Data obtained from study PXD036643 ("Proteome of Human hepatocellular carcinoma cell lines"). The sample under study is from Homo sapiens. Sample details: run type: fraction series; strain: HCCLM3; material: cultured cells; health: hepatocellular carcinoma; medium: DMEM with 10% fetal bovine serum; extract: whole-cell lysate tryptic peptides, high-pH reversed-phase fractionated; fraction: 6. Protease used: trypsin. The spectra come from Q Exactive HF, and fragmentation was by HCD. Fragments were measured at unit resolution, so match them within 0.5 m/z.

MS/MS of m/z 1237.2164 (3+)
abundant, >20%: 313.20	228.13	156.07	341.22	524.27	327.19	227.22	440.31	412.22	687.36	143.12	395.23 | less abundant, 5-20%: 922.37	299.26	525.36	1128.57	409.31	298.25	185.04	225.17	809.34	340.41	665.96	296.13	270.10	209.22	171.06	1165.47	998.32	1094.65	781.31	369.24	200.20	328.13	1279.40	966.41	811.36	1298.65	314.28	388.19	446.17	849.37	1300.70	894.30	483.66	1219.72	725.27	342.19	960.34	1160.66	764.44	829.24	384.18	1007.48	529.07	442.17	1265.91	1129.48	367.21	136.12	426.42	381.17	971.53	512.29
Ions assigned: 156.07 (y1 +H) | 227.22 (y2 +A) | 524.27 (y5 +PSI) | 687.36 (y6 +Y) | 1128.57 (y9 +YYD) | 171.06 (b2 +LG) | 228.13 (b3 +G) | 341.22 (b4 +I) | 440.31 (b5 +V) | 764.44 (b8 +LPN) | 143.12 (a2) | 200.20 (a3) | 313.20 (a4) | 136.12 (Imm-Y) | 525.36 (y5 13C) | 1129.48 (y9 13C)
Top hit: LGGIVLPNDGQC(+57.02)HLENNMYTMSHYYDYPSIAH, very likely
Molecular formula: C163H237N43O51S3; Cleavages seen: 10 of 31; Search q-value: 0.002; Protein match: Integrin beta-1 (ITGB1, P05556); Position in protein: 290-321; Organism: Homo sapiens